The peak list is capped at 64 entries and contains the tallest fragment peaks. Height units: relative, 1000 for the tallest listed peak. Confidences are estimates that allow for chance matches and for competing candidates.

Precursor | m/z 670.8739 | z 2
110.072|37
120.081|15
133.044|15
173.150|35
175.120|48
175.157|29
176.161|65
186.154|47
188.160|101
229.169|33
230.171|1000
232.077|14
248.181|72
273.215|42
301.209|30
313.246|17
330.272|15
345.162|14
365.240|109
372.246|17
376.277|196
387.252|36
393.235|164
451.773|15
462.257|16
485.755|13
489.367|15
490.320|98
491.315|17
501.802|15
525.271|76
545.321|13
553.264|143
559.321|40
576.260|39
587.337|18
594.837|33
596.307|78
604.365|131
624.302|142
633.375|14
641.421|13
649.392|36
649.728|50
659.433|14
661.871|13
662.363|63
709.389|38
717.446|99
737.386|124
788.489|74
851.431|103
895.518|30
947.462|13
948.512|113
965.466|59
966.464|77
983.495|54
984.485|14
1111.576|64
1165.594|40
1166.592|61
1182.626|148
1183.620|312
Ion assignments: y1 at 376.28, y2 at 490.32, y3 at 604.37, y4 at 717.45, y5 at 788.49, y6 at 948.51, b1 at 393.24, b2 at 553.26, b3 at 624.30, b4 at 737.39, b5 at 851.43, b6 at 965.47, y3-NH3 at 587.34, b6-H2O at 947.46, a1 at 365.24, a2 at 525.27, a3 at 596.31, a4 at 709.39, prec-H2O++ at 661.87, prec-NH3++ at 662.36, int(C[+57.0215]AL) at 345.16, Imm-C(cam) at 133.04, cleaved tag at 230.17
Putative IDs: {"[+229.1629]-YC[+57.0215]ALNNK[+229.1629]": "99%"}
Modified residues: a TMT 6/10/11-plex tag on the N-terminus, carbamidomethylation on C2 and a TMT 6/10/11-plex tag on K7 | Theoretical neutral mass: 1339.7324 Da | Error: +0.6 ppm | Source protein: GTPase IMAP family member 4 (GIMAP4, Q9NUV9) | Position in protein: 186-192 | Species: Homo sapiens | Order taken from the database: none

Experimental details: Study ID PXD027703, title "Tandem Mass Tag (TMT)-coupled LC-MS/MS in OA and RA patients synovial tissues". Taxonomy: Homo sapiens. Proteins were proteolysed with trypsin. The fragmentation method was HCD, and the measurements were made on Q Exactive.